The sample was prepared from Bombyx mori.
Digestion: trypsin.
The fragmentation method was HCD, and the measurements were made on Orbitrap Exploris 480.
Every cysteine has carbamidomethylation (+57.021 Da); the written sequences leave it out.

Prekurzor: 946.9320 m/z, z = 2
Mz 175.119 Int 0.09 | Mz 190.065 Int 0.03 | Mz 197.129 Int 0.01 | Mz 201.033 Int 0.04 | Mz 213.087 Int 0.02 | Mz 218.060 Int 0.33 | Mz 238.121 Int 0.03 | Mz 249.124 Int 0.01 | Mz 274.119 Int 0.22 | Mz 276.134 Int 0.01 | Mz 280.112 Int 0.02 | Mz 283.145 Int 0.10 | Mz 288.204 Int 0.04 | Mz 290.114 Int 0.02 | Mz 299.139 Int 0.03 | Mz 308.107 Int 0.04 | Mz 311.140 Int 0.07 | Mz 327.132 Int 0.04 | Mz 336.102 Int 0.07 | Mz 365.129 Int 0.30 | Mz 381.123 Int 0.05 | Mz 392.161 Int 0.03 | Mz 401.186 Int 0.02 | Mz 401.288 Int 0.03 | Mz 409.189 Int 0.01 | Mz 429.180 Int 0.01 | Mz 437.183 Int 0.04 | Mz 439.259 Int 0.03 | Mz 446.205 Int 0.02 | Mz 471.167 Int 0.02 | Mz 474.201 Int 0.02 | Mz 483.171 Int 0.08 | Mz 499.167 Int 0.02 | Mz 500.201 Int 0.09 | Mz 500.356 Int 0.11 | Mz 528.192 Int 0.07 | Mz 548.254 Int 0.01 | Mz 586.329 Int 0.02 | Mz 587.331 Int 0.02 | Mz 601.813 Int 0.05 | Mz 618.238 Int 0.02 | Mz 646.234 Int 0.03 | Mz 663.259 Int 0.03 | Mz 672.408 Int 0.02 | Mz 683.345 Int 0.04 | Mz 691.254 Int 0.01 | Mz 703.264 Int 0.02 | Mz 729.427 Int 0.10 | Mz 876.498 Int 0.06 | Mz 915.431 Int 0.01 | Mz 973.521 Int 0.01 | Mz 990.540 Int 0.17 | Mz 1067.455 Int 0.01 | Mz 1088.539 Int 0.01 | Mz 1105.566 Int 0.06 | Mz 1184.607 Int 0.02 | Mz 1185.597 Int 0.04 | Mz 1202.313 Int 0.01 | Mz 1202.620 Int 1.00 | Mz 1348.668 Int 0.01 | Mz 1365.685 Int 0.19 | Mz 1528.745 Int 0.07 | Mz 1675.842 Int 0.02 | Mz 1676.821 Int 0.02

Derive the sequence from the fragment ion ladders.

The precursor at m/z 946.9320 with charge 2+ has a neutral mass of 1891.849 Da.

y series read C-terminus first; origin at water plus a proton (19.018):
y1 175.119: +156.101 = R
y2 288.204: +113.085 = L/I
y3 401.288: +113.084 = L/I
y4 500.356: +99.068 = V
y6 672.408: +172.052 = perhaps D + G (order unknown)
y7 729.427: +57.019 = G
y8 876.498: +147.071 = F
y9 990.540: +114.042 = N
y10 1105.566: +115.026 = D
y11 1202.620: +97.054 = P
y12 1365.685: +163.065 = Y
y13 1528.745: +163.060 = Y
Subtract the last y ion from the whole peptide (MH+): 364.11 = a gap that this step does not resolve

b-ion series, N-terminus onward, starting at 1.007 (a proton):
b2 218.060: +217.053 = perhaps C(+57.02) + G (order unknown)
b3 365.129: +147.069 = F
b4 528.192: +163.063 = Y
b5 691.254: +163.062 = Y

Together the steps give {217.053}FYYPDNFG{172.052}VLLR, with each open stretch written as its mass. Any L could be I.

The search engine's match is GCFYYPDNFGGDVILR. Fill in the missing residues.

GC[+57.0215] accounts for the 217.053 gap (calc. 217.052).
GD accounts for the 172.052 gap (calc. 172.048).
The whole peptide comes to 1891.856 Da, against 1891.849 measured.

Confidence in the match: probable, 90%
Fragment annotation: y_1 at 175.119, a_2 at 190.065, int PD at 213.087, b_2 at 218.060, int CF-CO at 280.112, int FY-CO at 283.145, y_2 at 288.204, int YY-CO at 299.139, int CF at 308.107, int FY at 311.140, int YY at 327.132, b_3 at 365.129, y_3 at 401.288, int CFY at 471.167, int FYY at 474.201, a_4 at 500.201, y_4 at 500.356, b_4 at 528.192, y_11^2+ at 601.813, a_5 at 663.259, y_6 at 672.408, y_12^2+ at 683.345, b_5 at 691.254, y_7 at 729.427, y_8 at 876.498, y_9-NH3 at 973.521, y_9 at 990.540, y_10-NH3 at 1088.539, y_10 at 1105.566, y_11-H2O at 1184.607, y_11-NH3 at 1185.597, y_11 at 1202.620, y_12-NH3 at 1348.668, y_12 at 1365.685, y_13 at 1528.745